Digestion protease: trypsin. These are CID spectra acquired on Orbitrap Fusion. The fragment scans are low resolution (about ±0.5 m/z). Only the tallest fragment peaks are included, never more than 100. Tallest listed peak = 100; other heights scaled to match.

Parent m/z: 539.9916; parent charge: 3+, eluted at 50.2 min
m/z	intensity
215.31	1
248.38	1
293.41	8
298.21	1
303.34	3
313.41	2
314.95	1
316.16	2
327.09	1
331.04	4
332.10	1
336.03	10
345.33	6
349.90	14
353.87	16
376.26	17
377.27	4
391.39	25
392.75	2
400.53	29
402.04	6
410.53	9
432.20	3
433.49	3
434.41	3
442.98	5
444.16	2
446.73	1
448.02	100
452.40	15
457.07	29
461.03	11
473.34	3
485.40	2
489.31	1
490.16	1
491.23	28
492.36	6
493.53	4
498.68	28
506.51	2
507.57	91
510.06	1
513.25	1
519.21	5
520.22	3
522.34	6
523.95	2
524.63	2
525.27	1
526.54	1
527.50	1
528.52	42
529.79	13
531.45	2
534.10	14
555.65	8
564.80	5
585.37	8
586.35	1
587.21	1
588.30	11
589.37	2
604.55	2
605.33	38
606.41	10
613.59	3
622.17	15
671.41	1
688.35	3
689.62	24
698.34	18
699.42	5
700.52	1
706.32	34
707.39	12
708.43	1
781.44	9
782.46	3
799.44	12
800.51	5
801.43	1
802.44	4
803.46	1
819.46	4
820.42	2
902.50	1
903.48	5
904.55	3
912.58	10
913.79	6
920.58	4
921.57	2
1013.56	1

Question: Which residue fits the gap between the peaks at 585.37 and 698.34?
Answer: The observed gap, 112.97, agrees with the residue mass of leucine or isoleucine (L/I), 113.08.

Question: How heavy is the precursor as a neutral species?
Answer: The m/z less the proton mass (1.00728), all multiplied by 3, is 1616.953 Da.

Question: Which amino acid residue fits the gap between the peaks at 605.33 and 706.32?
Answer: Between the peaks lies a gap of 100.99, matching threonine (T), for which the residue mass is 101.05.

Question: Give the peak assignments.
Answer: {"b6-H2O++": 448.02, "b7++": 507.57, "y3": 605.33, "y4": 706.32, "b6++": 457.07, "b5++": 400.53, "y2": 491.23, "b5-H2O++": 391.39, "b4": 698.34, "y1": 376.26, "y4++": 353.87, "b9++": 622.17, "b4++": 349.90, "parent-H2O+++": 534.10, "b5": 799.44, "y4 M+1": 707.39, "y3-NH3": 588.30, "y6++": 461.03, "b6": 912.58, "y3 M+1": 606.41, "y5++": 410.53, "b5-H2O": 781.44, "b3++": 293.41, "b3": 585.37, "y2 M+1": 492.36, "b5 M+1": 800.51, "b4 M+1": 699.42, "y6-NH3": 903.48, "y6": 920.58, "y1 M+1": 377.27, "y5-NH3": 802.44, "y5": 819.46, "y2-H2O": 473.34, "y4-H2O": 688.35, "y6-NH3 M+1": 904.55, "y3-NH3 M+1": 589.37, "y6 M+1": 921.57, "y5 M+1": 820.42, "b3 M+1": 586.35, "y5-NH3 M+1": 803.46}

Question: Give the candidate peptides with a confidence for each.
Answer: (+229.16)-ANK(+42.01)ITITNDK(+229.16), probability 0.99

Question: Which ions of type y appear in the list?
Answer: y1, y2, y3, y4, y5 and y6.

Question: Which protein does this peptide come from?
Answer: Heat shock 70 kDa protein 1A (HSPA1A, P0DMV8), residues 498 to 507 (other genes whose proteins hold it: 1).